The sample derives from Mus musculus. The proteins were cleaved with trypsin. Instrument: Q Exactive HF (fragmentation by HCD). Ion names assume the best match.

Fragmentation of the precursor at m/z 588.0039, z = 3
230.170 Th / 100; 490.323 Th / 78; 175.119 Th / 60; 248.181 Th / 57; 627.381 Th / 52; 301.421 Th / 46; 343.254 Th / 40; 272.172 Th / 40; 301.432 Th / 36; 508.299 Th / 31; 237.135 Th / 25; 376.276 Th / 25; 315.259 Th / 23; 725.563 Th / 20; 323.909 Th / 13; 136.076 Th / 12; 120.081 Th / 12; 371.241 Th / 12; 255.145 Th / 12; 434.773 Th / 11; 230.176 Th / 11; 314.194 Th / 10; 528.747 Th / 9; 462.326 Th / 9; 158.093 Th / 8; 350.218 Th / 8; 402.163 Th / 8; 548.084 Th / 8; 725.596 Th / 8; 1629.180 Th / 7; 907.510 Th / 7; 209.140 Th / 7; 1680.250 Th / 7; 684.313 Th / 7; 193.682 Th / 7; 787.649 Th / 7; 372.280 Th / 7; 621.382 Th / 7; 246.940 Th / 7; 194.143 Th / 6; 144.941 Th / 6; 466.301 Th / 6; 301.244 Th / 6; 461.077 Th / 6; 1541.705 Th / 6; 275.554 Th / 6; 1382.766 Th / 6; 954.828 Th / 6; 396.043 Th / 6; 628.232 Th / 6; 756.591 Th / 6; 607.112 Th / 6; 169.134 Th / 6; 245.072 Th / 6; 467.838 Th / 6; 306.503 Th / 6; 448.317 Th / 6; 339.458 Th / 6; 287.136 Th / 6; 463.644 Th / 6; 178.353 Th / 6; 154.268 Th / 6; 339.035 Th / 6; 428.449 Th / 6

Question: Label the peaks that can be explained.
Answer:
- 120.081: imm. F
- 158.093: y1-NH3
- 175.119: y1
- 230.170: tag ion
- 255.145: y2-NH3
- 272.172: y2
- 287.136: TNA internal
- 314.194: b3^2+
- 315.259: a1
- 343.254: b1
- 350.218: LHV internal
- 371.241: y3
- 402.163: DTNA internal
- 462.326: a2
- 490.323: b2
- 508.299: y4
- 621.382: y5
- 627.381: b3
- 907.510: y8

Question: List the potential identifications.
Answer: (tmt)-IFHIDTNALHVPR, 99%